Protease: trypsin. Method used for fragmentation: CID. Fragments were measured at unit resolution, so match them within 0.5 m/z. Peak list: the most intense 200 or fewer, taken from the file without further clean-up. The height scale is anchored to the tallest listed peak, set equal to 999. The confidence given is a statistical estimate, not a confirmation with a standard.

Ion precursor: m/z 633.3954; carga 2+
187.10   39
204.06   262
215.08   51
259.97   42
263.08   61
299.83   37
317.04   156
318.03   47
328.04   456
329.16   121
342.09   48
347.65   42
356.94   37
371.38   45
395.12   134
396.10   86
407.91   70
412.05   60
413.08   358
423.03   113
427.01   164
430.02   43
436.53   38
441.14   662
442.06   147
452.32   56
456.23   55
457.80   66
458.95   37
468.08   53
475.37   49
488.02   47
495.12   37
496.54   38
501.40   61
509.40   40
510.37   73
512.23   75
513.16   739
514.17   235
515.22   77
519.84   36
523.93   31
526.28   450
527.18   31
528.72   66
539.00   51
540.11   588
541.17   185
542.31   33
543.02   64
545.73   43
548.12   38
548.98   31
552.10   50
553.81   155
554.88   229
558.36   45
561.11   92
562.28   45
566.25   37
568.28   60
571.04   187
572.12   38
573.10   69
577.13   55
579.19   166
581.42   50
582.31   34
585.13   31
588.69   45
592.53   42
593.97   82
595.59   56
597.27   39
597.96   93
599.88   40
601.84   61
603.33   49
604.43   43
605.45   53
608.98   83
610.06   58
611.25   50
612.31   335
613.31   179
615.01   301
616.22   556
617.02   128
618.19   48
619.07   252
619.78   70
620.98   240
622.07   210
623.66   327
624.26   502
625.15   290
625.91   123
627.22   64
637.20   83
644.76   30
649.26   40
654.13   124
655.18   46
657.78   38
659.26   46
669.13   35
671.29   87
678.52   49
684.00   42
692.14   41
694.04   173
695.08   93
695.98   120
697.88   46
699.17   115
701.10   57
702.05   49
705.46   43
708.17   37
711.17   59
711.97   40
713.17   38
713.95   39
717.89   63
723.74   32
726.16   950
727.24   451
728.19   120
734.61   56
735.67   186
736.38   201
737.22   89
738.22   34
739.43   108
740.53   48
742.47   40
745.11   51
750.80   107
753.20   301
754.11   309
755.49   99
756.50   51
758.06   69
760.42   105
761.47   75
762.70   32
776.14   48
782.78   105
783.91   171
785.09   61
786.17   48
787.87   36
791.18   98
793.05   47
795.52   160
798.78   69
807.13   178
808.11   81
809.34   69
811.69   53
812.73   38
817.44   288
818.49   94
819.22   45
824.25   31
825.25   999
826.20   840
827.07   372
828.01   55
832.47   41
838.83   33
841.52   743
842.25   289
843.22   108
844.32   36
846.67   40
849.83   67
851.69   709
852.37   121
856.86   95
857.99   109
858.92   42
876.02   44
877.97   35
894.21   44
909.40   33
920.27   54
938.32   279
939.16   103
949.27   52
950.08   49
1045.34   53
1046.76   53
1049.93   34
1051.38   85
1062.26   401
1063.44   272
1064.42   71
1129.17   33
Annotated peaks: y2 at 204.06, y3 at 317.04, b3 at 328.04, y8^2 or a4 at 413.08, b4-H2O at 423.03, b4 at 441.14, b4+i at 442.06, y5 at 513.16, y5+i at 514.17, y10^2 at 526.28, b5 at 540.11, b5+i at 541.17, y6 at 612.31, y6+i at 613.31, precursor-H2O^2 at 624.26, b6-NH3 at 637.20, b6 at 654.13, b6+i at 655.18, y7 at 726.16, y7+i at 727.24, b7 at 753.20, y8 at 825.25, y9 at 938.32, y9+i at 939.16, b9 at 949.27, y10 at 1051.38, b10 at 1062.26, b10+i at 1063.44
Candidate: VDLIVNVPVLGK
Match probability: 99%
Alternatives: none in contention
Chemical formula: C59H104N14O16 | Monoisotopic mass: 1264.7755 Da | Error: +0.6 ppm | Explained intensity: 37% | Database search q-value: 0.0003 | Stretches of unproven order: V1-D2, P8-V9, G11-K12